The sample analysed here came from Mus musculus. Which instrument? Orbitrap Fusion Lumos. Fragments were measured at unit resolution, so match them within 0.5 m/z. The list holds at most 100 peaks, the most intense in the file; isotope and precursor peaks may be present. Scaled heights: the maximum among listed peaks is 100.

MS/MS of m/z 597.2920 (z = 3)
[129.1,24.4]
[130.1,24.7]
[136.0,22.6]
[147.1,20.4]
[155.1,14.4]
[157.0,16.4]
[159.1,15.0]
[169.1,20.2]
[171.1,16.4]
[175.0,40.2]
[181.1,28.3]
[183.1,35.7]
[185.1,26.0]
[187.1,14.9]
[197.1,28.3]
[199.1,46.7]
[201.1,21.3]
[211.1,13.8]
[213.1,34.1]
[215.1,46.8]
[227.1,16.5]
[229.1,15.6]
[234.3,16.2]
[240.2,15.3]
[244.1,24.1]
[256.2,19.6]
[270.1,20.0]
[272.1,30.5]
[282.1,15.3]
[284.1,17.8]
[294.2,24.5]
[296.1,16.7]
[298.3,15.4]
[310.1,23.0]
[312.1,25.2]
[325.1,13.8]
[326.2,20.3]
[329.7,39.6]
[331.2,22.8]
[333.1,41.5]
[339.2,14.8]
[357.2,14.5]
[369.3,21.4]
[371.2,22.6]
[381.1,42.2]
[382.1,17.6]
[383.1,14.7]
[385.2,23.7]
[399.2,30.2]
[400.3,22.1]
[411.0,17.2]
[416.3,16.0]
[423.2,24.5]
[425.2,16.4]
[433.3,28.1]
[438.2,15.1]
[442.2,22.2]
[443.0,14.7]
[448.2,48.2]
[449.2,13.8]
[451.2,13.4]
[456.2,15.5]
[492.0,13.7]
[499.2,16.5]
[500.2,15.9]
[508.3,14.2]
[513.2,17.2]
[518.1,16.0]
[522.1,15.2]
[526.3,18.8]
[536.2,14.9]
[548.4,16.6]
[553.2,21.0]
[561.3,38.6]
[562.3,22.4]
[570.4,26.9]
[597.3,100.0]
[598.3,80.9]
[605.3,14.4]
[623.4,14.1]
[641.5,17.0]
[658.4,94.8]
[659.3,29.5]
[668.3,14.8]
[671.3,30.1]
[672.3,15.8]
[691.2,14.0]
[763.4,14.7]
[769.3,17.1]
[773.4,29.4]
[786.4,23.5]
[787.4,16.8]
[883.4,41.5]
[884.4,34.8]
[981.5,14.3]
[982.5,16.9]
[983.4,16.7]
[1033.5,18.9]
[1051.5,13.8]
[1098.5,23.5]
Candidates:
- ELPTLSPAPDTGLS[+79.9663]PSK (strong)
- ELPTLSPAPDTGLSPS[+79.9663]K (very weak)
Localization is not certain.
Mods: phosphorylation on S14
Chemical formula: C75H125N18O30P
Calculated mass: 1788.8547 Da
Precursor error: -0.3 ppm
Intensity explained: 15%
Protein's organism: Mus musculus
Residues whose order the peaks leave open: E1-S6, P7-A8, P9-D10, G12-S14
Peak identities, taking the likeliest candidate: 147.1 [y1+]; 234.3 [y2+]; 331.2 [y3+]; 668.3 [y6+]; 769.3 [y7+]; 981.5 [y9+]; 641.5 [b6+]; 129.1 [y1-H2O+]; 513.2 [y5-H3PO4+]; 570.4 [y6-H3PO4+]; 671.3 [y7-H3PO4+]; 423.2 [b4-H2O+]; 623.4 [b6-H2O+]; 773.4 [b16-H3PO4++]; 215.1 [a2+]; 672.3 [y7-H3PO4+ iso1]